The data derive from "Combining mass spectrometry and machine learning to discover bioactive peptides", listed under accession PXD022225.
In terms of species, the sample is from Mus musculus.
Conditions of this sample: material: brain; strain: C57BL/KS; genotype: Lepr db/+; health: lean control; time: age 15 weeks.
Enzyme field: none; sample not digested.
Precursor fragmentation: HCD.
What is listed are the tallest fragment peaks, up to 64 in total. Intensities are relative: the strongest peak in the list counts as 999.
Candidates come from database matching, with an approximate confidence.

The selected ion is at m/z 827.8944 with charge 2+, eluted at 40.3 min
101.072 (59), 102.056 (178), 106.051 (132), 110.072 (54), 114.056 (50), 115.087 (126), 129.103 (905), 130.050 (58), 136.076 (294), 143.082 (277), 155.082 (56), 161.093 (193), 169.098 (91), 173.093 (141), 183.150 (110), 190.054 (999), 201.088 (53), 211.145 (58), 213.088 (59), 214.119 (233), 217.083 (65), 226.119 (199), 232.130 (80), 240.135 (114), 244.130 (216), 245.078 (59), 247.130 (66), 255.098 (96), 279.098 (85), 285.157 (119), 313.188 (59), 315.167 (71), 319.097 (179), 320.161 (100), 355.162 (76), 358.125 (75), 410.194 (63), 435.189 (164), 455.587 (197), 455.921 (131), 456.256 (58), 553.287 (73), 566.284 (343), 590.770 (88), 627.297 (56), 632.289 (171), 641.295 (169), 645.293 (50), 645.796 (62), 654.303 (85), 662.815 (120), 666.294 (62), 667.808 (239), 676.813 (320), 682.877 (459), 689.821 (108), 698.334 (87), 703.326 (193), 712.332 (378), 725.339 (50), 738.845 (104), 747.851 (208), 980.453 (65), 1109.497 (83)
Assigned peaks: y2 (161.09); y3 (232.13); b1 (190.05); b2 (319.10); b5 (666.29); b8 (980.45); b9 (1109.50); b11^2 (641.30); b12^2 (676.81); b13^2 (712.33); b14^2 (747.85); y2-H2O (143.08); y3-H2O (214.12); y4-H2O (285.16); b2-CH4SO (255.10); b11-H2O^2 (632.29); b12-H2O^2 (667.81); b13-H2O^2 (703.33); b14-H2O^2 (738.85); internal TAA-H2O (226.12); internal TAA (244.13); internal KDA (315.17); immonium E (102.06); immonium H (110.07)
Likeliest peptide: [Acetyl]-M[Oxidation]EPLHKDAETAAAAAA
Probability correct: 0.99
Mods: acetylation on the N-terminus and oxidation on M1
Formula: C69H111N19O26S
Monoisotopic mass: 1653.7668 Da
Precursor mass error: +4.5 ppm
Cleavages seen: 9 of 15
Neutral mass: 1653.774 Da
Order not shown by the fragments: P3-H5, K6-A8, T10-A11